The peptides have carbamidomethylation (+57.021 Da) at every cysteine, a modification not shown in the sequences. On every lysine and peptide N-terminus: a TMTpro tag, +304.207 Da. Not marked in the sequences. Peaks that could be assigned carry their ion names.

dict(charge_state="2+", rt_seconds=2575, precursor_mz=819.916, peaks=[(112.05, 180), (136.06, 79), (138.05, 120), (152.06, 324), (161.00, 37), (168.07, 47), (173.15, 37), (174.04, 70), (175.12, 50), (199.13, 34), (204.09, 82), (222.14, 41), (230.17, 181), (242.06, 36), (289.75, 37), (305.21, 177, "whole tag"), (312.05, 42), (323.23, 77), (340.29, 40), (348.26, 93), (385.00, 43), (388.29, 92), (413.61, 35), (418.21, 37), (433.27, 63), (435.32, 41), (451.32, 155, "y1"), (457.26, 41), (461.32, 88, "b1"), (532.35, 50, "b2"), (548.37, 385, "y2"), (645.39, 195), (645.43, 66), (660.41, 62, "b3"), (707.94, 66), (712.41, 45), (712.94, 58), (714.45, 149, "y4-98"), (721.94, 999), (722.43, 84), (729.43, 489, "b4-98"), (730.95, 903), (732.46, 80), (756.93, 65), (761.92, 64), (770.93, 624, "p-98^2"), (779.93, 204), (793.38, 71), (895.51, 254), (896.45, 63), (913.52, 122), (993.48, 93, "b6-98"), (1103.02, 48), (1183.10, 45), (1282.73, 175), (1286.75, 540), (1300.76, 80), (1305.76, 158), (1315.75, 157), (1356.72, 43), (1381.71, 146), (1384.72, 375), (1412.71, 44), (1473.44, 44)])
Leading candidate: RAQS(ph)PS(ph)PK
Est. probability: 0.99
Mods: phosphorylation on S4 and phosphorylation on S6 | Monoisotopic mass: 1637.8189 Da | Cleavages seen: 5 of 7 | Protein: MKIAA3013 protein (Scaf11, Q6ZPE9) | Protein positions: 865-872 | Observed mass: 1637.817 Da | Order taken from the database: S4-S6

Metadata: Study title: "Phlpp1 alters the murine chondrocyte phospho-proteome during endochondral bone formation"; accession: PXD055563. Biological source: Mus musculus. Sample details: material: chondrocytes; extract: phosphopeptide enriched (Fe-NTA); fraction: 05. The peptides come from proteins digested with trypsin. Data acquired on Orbitrap Fusion Lumos.